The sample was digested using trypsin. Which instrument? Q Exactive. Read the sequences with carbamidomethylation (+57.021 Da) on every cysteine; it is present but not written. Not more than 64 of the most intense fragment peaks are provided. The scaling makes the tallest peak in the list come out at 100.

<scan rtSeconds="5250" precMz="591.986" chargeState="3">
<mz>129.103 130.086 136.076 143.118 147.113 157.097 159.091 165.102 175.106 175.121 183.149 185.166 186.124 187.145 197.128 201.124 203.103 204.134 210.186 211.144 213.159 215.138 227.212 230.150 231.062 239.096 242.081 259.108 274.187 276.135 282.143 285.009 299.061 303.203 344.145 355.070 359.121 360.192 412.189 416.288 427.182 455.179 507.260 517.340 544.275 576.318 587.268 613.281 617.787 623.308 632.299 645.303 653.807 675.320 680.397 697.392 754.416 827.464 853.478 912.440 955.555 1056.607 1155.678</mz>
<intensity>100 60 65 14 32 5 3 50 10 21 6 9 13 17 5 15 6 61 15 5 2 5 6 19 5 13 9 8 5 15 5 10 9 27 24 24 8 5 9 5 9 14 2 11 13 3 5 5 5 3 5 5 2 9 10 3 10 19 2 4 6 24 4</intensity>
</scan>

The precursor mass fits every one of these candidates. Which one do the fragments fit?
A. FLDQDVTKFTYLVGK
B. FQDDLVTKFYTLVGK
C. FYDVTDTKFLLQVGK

B, namely FQDDLVTKFYTLVGK.

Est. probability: 99%
Peak labels:
m/z 129.103: y(1)-H2O
m/z 130.086: y(1)-NH3
m/z 136.076: imm. Y
m/z 147.113: y(1)
m/z 186.124: y(2)-H2O
m/z 204.134: y(2)
m/z 259.108: b(2)-NH3
m/z 276.135: b(2)
m/z 303.203: y(3)
m/z 344.145: int. DDL
m/z 359.121: int. QDD
m/z 412.189: int. FYT
m/z 416.288: y(4)
m/z 517.340: y(5)
m/z 680.397: y(6)
m/z 827.464: y(7)
m/z 955.555: y(8)
m/z 1056.607: y(9)
m/z 1155.678: y(10)